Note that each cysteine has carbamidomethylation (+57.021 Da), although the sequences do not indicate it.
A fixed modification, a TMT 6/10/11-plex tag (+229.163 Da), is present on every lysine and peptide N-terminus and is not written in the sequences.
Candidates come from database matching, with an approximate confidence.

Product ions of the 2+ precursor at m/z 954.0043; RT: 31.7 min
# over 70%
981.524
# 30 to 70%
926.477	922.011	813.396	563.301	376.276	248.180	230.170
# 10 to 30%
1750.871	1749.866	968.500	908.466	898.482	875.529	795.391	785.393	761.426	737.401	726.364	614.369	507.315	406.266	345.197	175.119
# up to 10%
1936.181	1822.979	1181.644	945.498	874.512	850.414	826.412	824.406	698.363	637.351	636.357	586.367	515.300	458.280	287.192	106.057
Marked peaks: 376.276 [y_1+ +K] | 507.315 [y_2+ +M] | 636.357 [y_3+ +E] | 737.401 [y_4+ +T] | 981.524 [y_6+ +PF] | 1181.644 [y_8+ +SI] | 287.192 [b_1+ +G] | 563.301 [b_3+ +FE] | 726.364 [b_4+ +Y] | 813.396 [b_5+ +S] | 926.477 [b_6+ +I] | 795.391 [b_5-H2O+] | 908.466 [b_6-H2O+] | 406.266 [a_2+] | 898.482 [a_6+] | 945.498 [prec-NH3++] | 230.170 [tag ion]
Hits:
* GFEYSIPFTEMK [firm]
Chemical formula: C84[13C]8H137N15[15N]2O24S | Calculated monoisotopic mass: 1905.9952 Da | Precursor mass error: -0.6 ppm | Share of listed intensity explained: 62% | Cleavages seen: 9 of 11 | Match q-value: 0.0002 | Measured neutral mass: 1905.994 Da | Order not shown by the fragments: F2-E3, P7-F8

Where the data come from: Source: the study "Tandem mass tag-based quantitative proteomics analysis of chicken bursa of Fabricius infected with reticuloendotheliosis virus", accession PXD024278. The specimen is from Gallus gallus. Conditions of this sample: strain: specific-pathogen-free chicken; material: bursa of Fabricius; fraction: 5. The enzyme used for digestion was trypsin. Precursors were fragmented using HCD; instrument: Q Exactive Plus.